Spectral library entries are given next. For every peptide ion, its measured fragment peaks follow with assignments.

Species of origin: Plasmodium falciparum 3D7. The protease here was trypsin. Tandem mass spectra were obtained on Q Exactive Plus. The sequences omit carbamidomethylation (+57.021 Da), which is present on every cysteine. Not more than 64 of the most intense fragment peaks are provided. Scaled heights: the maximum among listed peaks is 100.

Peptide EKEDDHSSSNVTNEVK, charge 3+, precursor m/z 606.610
(129.10,100) = y1-H2O
(590.32,57) = y5
(246.18,42) = y2
(240.13,40) = b2-H2O
(600.61,37) = precursor-H2O+++
(147.11,37) = y1
(130.09,25) = y1-NH3
(354.65,24)
(110.07,24) = imm. H
(239.10,23)
(780.84,22) = y14++
(594.93,20)
(890.46,19) = y8
(225.04,19)
(689.38,19) = y6
(1064.53,18) = y10
(977.50,16) = y9
(368.65,15) = b6-H2O++
(556.21,14) = b10-H2O++
(345.14,14) = TNE internal
(594.60,13)
(772.34,13) = y14-H2O++ iso1
(489.27,13) = y4
(102.06,13) = a1
(771.84,12) = y14-H2O++
(216.10,12) = TN internal
(736.29,12) = b6-H2O
(803.43,12) = y7
(222.12,11)
(299.06,10)
(588.93,10)
(591.76,10)
(244.09,9) = NE internal
(412.16,9) = b7-H2O++
(778.32,8)
(144.08,8)
(226.08,7) = NE-H2O internal
(167.06,7)
(1111.42,7) = b10-H2O
(583.25,7)
(547.21,6)
(444.21,6) = VTNE internal
(377.65,6) = b6++
(253.09,6) = DH internal
(599.23,6) = b5-H2O
(357.21,6) = y3-H2O
(547.71,6)
(225.10,5) = HS internal
(763.32,5)
(490.19,5)
(446.68,5)
(659.31,5)
(295.10,5)
(484.20,5) = b4-H2O
(455.68,5) = b8-H2O++
(713.30,5) = b13-H2O++
(403.16,5)
(221.08,5)
(754.30,5) = b6
(558.26,5)
(716.32,5) = y13++
(499.20,5) = b9-H2O++
(195.11,5)
(479.15,5)
ID confidence: 99%

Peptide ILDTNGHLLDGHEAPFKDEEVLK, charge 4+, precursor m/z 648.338
(199.18,100) = a2
(1104.60,43) = y9
(788.72,41) = y21+++
(129.10,37) = y1-H2O
(147.11,29) = y1
(110.07,27) = imm. H
(826.42,27) = y22+++
(136.08,26)
(227.18,25) = b2
(130.09,20) = y1-NH3
(595.27,19)
(260.20,18) = y2
(588.32,18) = y10++
(750.38,17) = y20+++
(120.08,16) = imm. F
(920.48,15) = y16++
(863.94,15) = y15++
(638.29,14)
(552.80,13) = y9++
(630.78,13)
(732.38,11) = y6
(525.21,11)
(1175.64,11) = y10
(651.81,10)
(749.88,10) = y13++
(530.75,10)
(845.41,9)
(516.75,9)
(687.32,9)
(820.41,9)
(866.40,9)
(217.14,8)
(573.28,8)
(235.14,8)
(782.72,8)
(201.12,8) = LD-CO internal
(860.48,7)
(958.49,7)
(497.21,7)
(169.13,7)
(1017.52,7) = y18++
(617.36,7)
(989.52,7)
(359.27,7) = y3
(717.03,7)
(1260.56,7)
(1109.52,6)
(1007.55,6) = y8
(587.28,6)
(1304.67,6) = y11
(807.40,6) = y14++
(923.43,6)
(1189.53,6)
(229.12,6) = LD internal
(659.68,6) = y17+++
(1049.53,6)
(807.89,5)
(1052.99,5)
(979.50,5)
(1074.54,5) = y19++
(215.14,5)
(678.68,5) = y18+++
(610.29,5)
(217.08,5) = DT internal
ID confidence: 99%